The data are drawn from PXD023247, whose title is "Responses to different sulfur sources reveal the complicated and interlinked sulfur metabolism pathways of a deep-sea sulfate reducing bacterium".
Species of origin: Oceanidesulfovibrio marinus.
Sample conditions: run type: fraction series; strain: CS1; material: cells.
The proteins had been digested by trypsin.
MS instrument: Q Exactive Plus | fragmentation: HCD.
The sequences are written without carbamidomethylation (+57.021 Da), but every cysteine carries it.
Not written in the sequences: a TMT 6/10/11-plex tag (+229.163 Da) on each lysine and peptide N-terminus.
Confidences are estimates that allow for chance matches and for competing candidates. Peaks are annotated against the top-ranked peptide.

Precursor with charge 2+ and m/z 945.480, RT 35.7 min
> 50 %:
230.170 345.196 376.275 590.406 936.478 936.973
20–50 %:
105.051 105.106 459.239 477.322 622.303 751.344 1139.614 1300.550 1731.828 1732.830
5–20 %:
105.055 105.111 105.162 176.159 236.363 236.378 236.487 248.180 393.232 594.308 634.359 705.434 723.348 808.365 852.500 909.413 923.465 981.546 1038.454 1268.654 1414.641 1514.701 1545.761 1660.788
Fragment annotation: 230.170 = tag ion | 345.196 = b1 | 376.275 = y1 | 459.239 = b2 | 477.322 = y2 | 590.406 = y3 | 594.308 = a3 | 622.303 = b3 | 705.434 = y4 | 723.348 = a4 | 751.344 = b4 | 808.365 = b5 | 852.500 = y5 | 909.413 = b6 | 936.478 = precursor-H2O²⁺ | 936.973 = precursor-NH3²⁺ | 981.546 = y6 | 1038.454 = b7 | 1139.614 = y8 | 1268.654 = y9 | 1300.550 = b9 | 1545.761 = y11
Proposed sequence: DNYEGTEFDLTK, almost certain
Modifications: only the fixed ones | Formula: C78[13C]8H130N16[15N]2O29 | Calculated mass: 1888.9460 Da | Matched intensity: 74% | Order not shown by the fragments: none